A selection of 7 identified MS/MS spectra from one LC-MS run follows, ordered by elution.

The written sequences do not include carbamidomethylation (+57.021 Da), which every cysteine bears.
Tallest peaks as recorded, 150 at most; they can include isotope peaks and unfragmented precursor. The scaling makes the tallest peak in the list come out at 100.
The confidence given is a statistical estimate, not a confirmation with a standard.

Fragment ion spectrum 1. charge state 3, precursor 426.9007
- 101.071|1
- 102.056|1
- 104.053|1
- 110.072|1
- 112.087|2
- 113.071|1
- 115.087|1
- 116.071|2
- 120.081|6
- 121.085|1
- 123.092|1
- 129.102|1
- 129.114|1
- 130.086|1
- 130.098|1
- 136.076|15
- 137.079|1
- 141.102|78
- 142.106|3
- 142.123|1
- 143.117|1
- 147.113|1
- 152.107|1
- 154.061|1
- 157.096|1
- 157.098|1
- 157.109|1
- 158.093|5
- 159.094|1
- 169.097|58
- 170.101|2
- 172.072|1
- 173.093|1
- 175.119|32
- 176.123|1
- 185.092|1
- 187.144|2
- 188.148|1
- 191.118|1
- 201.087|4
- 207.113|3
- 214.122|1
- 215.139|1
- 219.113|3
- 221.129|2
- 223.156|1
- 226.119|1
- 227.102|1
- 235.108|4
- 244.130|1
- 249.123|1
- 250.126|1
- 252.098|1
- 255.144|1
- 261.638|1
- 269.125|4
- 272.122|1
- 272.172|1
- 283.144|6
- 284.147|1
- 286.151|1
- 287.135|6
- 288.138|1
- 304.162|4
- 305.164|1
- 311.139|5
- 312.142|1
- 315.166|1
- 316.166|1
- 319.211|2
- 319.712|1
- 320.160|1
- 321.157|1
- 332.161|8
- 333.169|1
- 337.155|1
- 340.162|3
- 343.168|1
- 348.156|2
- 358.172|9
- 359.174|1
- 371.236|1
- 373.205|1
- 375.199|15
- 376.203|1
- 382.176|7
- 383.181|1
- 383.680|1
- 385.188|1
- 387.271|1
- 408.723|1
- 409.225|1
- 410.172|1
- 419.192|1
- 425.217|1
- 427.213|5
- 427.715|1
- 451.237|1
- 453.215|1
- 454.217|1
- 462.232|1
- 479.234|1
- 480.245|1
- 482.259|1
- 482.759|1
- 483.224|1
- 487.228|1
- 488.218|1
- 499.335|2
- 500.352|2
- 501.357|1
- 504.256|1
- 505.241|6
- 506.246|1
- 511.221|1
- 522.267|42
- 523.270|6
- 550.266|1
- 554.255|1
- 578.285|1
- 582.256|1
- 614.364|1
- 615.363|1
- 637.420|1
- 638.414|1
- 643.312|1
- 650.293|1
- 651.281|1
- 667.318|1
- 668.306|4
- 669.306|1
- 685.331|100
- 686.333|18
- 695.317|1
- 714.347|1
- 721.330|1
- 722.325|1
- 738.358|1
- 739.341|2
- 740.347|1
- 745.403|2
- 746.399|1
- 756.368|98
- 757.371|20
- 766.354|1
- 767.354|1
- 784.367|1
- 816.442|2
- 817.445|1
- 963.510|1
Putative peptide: LTTFAMDKVPR [probable, 90%]
Precursor error: +0.1 ppm; Bond coverage: 9 of 10
Interpreted peaks: 175.119 y1, 120.081 F immonium, 158.093 y1-17, 112.087 R-17 immonium, 187.144 a2, 816.442 y7, 499.335 y4, 745.403 y6, 614.364 y5, 272.172 y2, 157.109 y1-18, 963.510 y8, 408.723 y7^2, 176.123 y1+i, 817.445 y7+i, 371.236 y3, 215.139 b2, 482.259 y8^2, 373.205 y6^2, 129.114 R immonium, 409.225 y7^2+i, 159.094 y1-17+i, 482.759 y8^2+i, 615.363 y5+i, 188.148 a2+i, 255.144 y2-17, 121.085 F immonium+i, 104.053 M immonium

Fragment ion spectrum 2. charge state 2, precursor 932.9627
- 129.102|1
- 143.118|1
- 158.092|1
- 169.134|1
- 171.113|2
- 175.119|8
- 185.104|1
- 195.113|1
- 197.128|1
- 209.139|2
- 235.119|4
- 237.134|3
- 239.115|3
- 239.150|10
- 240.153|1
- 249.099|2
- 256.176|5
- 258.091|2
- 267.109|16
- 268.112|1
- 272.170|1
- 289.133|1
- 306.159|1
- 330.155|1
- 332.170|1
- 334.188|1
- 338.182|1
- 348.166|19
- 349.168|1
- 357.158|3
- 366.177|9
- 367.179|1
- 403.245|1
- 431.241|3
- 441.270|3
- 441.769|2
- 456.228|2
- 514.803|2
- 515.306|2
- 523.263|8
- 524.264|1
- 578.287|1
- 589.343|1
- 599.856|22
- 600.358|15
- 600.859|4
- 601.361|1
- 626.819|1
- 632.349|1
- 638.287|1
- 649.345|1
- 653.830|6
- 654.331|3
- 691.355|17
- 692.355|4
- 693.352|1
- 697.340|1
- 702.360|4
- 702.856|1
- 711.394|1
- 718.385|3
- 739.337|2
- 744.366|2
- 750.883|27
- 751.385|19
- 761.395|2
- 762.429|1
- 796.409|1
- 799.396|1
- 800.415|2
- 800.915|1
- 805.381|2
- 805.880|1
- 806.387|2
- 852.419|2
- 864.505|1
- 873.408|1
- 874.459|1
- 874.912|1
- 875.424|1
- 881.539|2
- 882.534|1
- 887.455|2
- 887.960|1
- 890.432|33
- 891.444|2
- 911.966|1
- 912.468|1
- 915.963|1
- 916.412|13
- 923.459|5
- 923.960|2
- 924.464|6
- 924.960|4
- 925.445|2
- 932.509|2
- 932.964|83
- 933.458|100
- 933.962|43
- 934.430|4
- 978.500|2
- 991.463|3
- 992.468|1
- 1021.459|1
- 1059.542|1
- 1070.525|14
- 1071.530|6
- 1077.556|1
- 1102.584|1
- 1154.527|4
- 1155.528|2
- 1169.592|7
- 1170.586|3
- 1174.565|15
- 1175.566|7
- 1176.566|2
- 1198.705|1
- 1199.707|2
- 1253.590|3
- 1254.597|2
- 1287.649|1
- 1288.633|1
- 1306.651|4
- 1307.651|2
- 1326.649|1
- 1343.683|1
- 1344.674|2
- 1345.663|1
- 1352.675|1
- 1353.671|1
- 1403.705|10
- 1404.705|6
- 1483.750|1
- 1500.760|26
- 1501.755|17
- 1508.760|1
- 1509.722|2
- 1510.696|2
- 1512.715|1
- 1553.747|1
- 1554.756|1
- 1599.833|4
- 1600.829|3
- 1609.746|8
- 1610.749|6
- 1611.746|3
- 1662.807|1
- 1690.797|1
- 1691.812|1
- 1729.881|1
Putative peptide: VRPCVVYGGADIGSQMR [secure, 99%]
Precursor error: +1.3 ppm; Bond coverage: 11 of 16
Interpreted peaks: 933.458 prec^2+i, 932.964 prec^2, 933.962 prec^2+2i, 691.355 y6, 1174.565 b11, 239.150 b2-17, 1609.746 y15, 175.119 y1, 1175.566 b11+i, 1610.749 y15+i, 256.176 b2, 1154.527 y11, 692.355 y6+i, 991.463 y10, 357.158 internal PCV, 1253.590 y12, 1611.746 y15+2i, 1176.566 b11+2i, 806.387 y7, 456.228 internal PCVV, 1155.528 y11+i, 1344.674 b13, 805.381 y15^2, 1254.597 y12+i, 1287.649 b12, 1352.675 y13, 289.133 y2-17, 874.912 y16-17^2, 992.468 y10+i, 158.092 y1-17, 1662.807 a16, 1690.797 b16, 1353.671 y13+i, 1326.649 b13-18, 240.153 b2-17+i, 711.394 b6, 693.352 y6+2i, 874.459 b7, 1059.542 b10, 306.159 y2, 805.880 y15^2+i
Apparently also in the isolation window: HEVPPHVFAITDNAYR (2+), giving 267.109 b2, 338.182 y2, 366.177 b3, 523.263 y4, 638.287 y5, 697.340 b6, 739.337 y6, 796.409 b7, 852.419 y7, 923.459 y8, 1070.525 y9, 1169.592 y10, 1306.651 y11, 1343.683 b12, 1403.705 y12, 1500.760 y13, 1599.833 y14, 1691.812 b15

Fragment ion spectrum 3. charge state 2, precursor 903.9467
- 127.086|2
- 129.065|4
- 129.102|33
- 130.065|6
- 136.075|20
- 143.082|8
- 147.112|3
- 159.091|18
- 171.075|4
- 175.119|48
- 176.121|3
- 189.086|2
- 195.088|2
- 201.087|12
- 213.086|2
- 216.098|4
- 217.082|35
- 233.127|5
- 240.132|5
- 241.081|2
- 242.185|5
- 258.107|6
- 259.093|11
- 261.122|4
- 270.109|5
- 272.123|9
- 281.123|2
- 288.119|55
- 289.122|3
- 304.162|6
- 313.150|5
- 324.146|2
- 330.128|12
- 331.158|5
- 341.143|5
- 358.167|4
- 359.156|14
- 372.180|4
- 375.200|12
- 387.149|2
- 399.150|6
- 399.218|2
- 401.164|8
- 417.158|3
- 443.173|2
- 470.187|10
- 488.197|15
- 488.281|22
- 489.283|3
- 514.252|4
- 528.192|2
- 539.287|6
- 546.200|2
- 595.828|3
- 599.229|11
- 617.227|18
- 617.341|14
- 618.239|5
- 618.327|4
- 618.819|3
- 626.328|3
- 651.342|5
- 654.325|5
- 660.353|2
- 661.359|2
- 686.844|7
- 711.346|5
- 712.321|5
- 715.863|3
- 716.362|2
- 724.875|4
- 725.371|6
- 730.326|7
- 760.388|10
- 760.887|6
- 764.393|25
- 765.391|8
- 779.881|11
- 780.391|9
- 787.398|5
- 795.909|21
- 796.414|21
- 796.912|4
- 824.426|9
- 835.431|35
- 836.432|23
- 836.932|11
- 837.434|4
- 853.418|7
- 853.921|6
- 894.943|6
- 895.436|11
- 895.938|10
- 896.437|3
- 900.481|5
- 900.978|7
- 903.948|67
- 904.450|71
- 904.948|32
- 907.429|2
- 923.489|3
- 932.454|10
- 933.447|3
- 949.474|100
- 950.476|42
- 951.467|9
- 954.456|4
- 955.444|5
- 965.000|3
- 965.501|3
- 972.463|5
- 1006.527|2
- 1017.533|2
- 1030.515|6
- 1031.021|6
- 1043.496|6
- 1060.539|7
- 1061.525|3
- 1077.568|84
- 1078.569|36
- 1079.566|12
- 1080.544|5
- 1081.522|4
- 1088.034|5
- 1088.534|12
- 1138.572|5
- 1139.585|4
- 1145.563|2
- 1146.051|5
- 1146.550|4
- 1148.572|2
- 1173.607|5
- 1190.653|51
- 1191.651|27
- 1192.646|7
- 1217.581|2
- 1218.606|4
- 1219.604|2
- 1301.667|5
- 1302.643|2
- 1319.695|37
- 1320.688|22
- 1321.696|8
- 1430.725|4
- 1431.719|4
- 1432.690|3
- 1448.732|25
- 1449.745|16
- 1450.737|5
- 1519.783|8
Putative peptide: TDAAEELKNAFELAER [secure, 99%]
Precursor error: -0.4 ppm; Bond coverage: 14 of 15
Interpreted peaks: 949.474 y8, 1077.568 y9, 904.450 prec^2+i, 903.948 prec^2, 288.119 b3, 1190.653 y10, 175.119 y1, 950.476 y8+i, 1319.695 y11, 1078.569 y9+i, 835.431 y7, 217.082 b2, 904.948 prec^2+2i, 1191.651 y10+i, 764.393 y6, 1448.732 y12, 836.432 y7+i, 1320.688 y11+i, 488.281 y4, 795.909 y14^2, 796.414 y14^2+i, 1449.745 y12+i, 488.197 b5, 359.156 b4, 375.200 y3, 330.128 internal AEE, 201.087 internal AE, 1079.566 y9+2i, 895.436 prec-17^2, 599.229 b6-18, 259.093 internal EE, 895.938 prec-17^2+i, 932.454 y8-17, 760.388 y13^2, 470.187 b5-18, 272.123 internal AAE, 1519.783 y13, 1321.696 y11+2i, 143.082 internal AA, 401.164 internal AAEE, 765.391 y6+i, 1060.539 y9-17, 1192.646 y10+2i, 853.418 y15^2, 730.326 b7, 304.162 y2, 760.887 y13^2+i, 1043.496 b10, 258.107 internal DAA, 539.287 y9^2, 894.943 prec-18^2, 725.371 y12^2+i, 853.921 y15^2+i, 341.143 b4-18, 1450.737 y12+2i, 955.444 b9-17, 712.321 b7-18, 331.158 a4, 270.109 b3-18, 787.398 y14-17^2, 651.342 y11-18^2, 1301.667 y11-18, 972.463 b9, 242.185 internal LK, 954.456 b9-18, 724.875 y12^2, 796.912 y14^2+2i, 1431.719 y12-17, 837.434 y7+2i, 1430.725 y12-18, 358.167 y3-17, 1432.690 b13, 289.122 b3+i, 489.283 y4+i, 595.828 y10^2, 896.437 prec-17^2+2i, 176.121 y1+i, 715.863 y12-18^2, 660.353 y11^2, 716.362 y12-18^2+i, 241.081 internal EE-18, 387.149 internal DAAE, 189.086 a2

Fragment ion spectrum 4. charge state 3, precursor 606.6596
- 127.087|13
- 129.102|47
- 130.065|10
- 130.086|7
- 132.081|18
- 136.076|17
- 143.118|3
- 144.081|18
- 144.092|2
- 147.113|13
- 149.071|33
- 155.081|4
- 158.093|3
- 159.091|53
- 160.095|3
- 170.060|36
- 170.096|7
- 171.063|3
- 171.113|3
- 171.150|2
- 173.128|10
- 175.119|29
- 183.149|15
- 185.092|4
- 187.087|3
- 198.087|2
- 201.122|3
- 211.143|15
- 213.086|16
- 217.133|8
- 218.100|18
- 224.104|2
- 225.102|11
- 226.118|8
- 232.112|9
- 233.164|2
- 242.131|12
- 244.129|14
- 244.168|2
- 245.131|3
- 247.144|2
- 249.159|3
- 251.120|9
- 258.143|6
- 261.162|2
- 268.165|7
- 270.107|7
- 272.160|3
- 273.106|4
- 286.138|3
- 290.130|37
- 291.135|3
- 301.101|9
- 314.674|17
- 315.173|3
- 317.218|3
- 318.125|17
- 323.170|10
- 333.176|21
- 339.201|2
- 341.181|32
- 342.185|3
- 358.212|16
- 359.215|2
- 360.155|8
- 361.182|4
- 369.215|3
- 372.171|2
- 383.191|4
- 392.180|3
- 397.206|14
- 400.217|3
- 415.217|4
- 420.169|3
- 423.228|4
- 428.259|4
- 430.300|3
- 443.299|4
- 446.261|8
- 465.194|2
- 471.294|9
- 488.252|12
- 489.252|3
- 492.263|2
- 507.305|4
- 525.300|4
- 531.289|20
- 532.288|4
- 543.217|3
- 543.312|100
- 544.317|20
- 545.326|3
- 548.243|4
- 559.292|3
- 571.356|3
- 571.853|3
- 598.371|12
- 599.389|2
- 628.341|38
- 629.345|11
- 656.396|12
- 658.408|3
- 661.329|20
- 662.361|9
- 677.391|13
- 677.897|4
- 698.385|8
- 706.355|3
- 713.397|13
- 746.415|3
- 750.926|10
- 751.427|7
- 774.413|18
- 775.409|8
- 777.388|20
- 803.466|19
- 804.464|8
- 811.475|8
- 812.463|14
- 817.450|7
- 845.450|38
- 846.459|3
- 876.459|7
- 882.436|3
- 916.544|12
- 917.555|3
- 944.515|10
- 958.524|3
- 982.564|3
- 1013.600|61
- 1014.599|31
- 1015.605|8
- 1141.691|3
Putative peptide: WMFPDKPLFIPLGEK [secure, 99%]
Precursor error: -0.9 ppm; Bond coverage: 11 of 14
Interpreted peaks: 543.312 y5, 1013.600 y9, 159.091 W immonium, 129.102 y1-18, 290.130 a2, 341.181 internal PDK, 1014.599 y9+i, 333.176 y3, 544.317 y5+i, 803.466 y7, 318.125 b2, 358.212 internal PLF, 397.206 internal PLGE, 147.113 y1, 677.391 y12^2, 916.544 y8, 656.396 y6, 488.252 internal FPDK, 130.065 y2-17^2, 750.926 y13^2, 471.294 internal PLFI, 698.385 internal PDKPLF, 1015.605 y9+2i, 360.155 internal FPD, 804.464 y7+i, 446.261 y4, 751.427 y13^2+i, 130.086 y1-17, 268.165 internal PLG, 258.143 y2-18, 525.300 y5-18, 507.305 y9^2, 677.897 y12^2+i, 917.555 y8+i, 272.160 y5^2, 291.135 a2+i, 160.095 W immonium+i, 1141.691 y10, 342.185 internal PDK+i, 571.853 y10^2+i, 489.252 internal FPDK+i, 571.356 y10^2, 359.215 internal PLF+i, 465.194 b3

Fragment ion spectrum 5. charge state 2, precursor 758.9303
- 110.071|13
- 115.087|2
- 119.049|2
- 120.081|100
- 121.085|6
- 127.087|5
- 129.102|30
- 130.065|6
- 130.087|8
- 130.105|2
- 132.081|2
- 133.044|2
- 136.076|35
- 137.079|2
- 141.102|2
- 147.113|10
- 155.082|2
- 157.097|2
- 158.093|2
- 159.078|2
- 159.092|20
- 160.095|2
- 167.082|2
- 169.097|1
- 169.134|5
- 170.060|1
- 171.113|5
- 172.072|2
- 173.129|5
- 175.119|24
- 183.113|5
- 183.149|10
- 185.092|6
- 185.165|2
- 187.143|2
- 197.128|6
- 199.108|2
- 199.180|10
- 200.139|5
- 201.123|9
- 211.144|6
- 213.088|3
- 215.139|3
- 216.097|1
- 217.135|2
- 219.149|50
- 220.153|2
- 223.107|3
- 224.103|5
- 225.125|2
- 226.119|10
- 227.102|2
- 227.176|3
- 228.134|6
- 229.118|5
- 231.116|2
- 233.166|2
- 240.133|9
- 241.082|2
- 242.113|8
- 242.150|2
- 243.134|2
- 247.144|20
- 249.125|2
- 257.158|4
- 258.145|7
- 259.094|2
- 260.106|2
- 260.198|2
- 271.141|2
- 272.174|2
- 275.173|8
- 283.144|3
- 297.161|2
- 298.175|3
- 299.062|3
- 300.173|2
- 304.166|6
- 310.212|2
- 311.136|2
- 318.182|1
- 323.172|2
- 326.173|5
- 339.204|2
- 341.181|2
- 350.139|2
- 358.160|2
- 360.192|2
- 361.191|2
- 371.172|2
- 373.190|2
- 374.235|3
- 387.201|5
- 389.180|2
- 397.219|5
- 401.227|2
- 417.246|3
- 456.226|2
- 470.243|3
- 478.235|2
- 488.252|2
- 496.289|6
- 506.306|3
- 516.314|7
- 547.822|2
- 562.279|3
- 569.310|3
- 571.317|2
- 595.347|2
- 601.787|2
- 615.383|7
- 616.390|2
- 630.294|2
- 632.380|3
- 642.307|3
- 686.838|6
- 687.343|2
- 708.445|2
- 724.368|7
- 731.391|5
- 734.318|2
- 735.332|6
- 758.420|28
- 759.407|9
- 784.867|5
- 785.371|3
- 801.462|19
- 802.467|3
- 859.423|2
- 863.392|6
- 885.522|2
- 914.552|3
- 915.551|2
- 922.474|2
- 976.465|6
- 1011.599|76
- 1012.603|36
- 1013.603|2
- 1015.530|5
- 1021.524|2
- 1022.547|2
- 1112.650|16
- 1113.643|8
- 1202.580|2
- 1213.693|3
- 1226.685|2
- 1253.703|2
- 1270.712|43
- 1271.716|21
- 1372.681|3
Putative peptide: FVGTTPIWVVLER [secure, 99%]
Precursor error: +0.7 ppm; Bond coverage: 11 of 12
Interpreted peaks: 120.081 F immonium, 1011.599 y8, 219.149 a2, 1270.712 y11, 1012.603 y8+i, 129.102 internal VG-28, 175.119 y1, 1271.716 y11+i, 159.092 W immonium, 247.144 b2, 801.462 y6, 1112.650 y9, 183.149 internal PI-28, 240.133 internal VGT-18, 258.145 internal VGT, 516.314 y4, 615.383 y5, 304.166 b3, 121.085 F immonium+i, 211.144 internal PI, 496.289 internal PIWV, 171.113 internal TP-28, 387.201 b4-18, 802.467 y6+i, 506.306 y8^2, 914.552 y7, 1213.693 b11, 215.139 internal LE-28, 417.246 y3, 157.097 internal VG, 547.822 y9-18^2, 159.078 internal GT, 243.134 internal LE, 158.093 y1-17, 488.252 b5-18, 915.551 y7+i, 160.095 W immonium+i, 1013.603 y8+2i, 272.174 internal IW-28, 220.153 a2+i, 199.108 internal TP, 225.125 internal LE-18, 708.445 internal PIWVVL, 300.173 internal IW, 130.105 internal VG-28+i, 616.390 y5+i

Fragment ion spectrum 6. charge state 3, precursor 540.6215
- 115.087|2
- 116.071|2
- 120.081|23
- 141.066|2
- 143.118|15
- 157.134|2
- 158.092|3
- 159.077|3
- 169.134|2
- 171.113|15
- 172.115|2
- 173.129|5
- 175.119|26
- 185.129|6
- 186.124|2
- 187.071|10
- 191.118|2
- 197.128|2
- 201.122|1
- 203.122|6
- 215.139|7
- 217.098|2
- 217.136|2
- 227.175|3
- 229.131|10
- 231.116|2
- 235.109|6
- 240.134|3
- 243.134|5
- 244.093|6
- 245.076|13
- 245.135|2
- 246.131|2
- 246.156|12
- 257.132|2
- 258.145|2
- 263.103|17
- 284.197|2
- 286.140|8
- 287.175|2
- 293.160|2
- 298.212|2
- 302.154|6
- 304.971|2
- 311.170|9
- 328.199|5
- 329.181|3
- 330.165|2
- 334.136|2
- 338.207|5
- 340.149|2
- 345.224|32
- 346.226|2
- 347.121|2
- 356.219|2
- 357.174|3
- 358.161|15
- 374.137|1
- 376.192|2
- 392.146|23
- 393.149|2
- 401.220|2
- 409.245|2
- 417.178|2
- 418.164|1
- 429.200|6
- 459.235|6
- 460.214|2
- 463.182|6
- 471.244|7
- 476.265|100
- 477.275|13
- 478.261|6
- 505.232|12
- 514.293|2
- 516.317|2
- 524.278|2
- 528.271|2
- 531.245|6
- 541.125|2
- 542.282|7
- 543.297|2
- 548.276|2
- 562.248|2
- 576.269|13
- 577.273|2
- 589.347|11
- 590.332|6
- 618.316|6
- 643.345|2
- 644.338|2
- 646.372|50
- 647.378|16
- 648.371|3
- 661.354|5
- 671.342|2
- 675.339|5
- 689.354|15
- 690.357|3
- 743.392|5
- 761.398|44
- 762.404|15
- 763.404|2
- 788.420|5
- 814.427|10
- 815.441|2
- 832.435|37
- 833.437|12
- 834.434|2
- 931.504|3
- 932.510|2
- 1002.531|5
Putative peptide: FDEILAVADGIMVAR [secure, 99%]
Precursor error: +2.3 ppm; Bond coverage: 13 of 14
Interpreted peaks: 476.265 y4, 646.372 y6, 761.398 y7, 832.435 y8, 345.224 y3, 175.119 y1, 120.081 F immonium, 392.146 b3, 263.103 b2, 647.378 y6+i, 762.404 y7+i, 143.118 internal AV-28, 358.161 internal DEI, 171.113 internal AV, 689.354 b6, 245.076 internal DE, 246.156 y2, 833.437 y8+i, 505.232 b4, 589.347 y5, 229.131 y2-17, 187.071 internal AD, 814.427 y8-18, 286.140 internal VAD, 215.139 internal EI-28, 471.244 internal DEIL, 203.122 internal MV-28, 302.154 internal GIM, 235.109 a2, 185.129 internal LA, 244.093 internal ADG, 618.316 b5, 459.235 y4-17, 243.134 internal EI, 661.354 a6, 743.392 y7-18, 338.207 internal EIL-18, 328.199 y3-17, 788.420 b7, 227.175 internal IL, 931.504 y9, 159.077 internal AD-28, 357.174 internal AVAD, 690.357 b6+i, 158.092 y1-17, 346.226 y3+i, 393.149 b3+i, 417.178 internal DGIM, 763.404 y7+2i, 356.219 internal EIL, 298.212 internal ILA, 401.220 internal GIMV, 834.434 y8+2i, 231.116 internal MV, 172.115 internal AV+i, 157.134 internal LA-28, 340.149 internal DEI-18, 284.197 internal LAV, 671.342 b6-18, 932.510 y9+i, 374.137 b3-18

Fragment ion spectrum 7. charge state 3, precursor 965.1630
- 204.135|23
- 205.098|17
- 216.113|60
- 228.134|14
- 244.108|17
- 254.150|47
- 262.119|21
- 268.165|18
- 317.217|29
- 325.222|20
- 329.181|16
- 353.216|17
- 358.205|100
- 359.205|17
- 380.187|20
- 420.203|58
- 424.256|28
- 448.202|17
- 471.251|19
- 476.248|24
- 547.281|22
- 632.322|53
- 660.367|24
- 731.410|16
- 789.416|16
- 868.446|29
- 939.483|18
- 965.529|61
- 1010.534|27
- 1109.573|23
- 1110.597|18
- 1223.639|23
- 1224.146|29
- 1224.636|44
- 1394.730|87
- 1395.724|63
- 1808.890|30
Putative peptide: GFGWPVGVATLADEVGIDVAAHVAEDLGK [probable, 90%]
Precursor error: +0.5 ppm; Bond coverage: 12 of 28
Interpreted peaks: 1394.730 y14, 1395.724 y14+i, 420.203 a4, 632.322 y6, 254.150 internal PVG, 1808.890 y18, 1224.146 y25^2+i, 317.217 y3, 868.446 y8, 424.256 internal PVGVA, 1010.534 y10, 1223.639 y25^2, 204.135 y2, 1109.573 y11, 262.119 b3, 939.483 y9, 353.216 internal PVGV, 244.108 b3-18, 205.098 b2, 448.202 b4, 329.181 internal GVAT, 228.134 internal GVA

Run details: organism=Dreissena polymorpha. Proteogenomic study of zebra mussel hemolymph combining RNA-seq-derived protein databases with shotgun proteomics to discover immune proteins in hemocytes and plasma. Four hemolymph-derived protein samples were analysed. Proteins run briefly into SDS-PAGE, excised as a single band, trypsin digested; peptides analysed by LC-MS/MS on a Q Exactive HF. Peptides were generated by digestion with trypsin.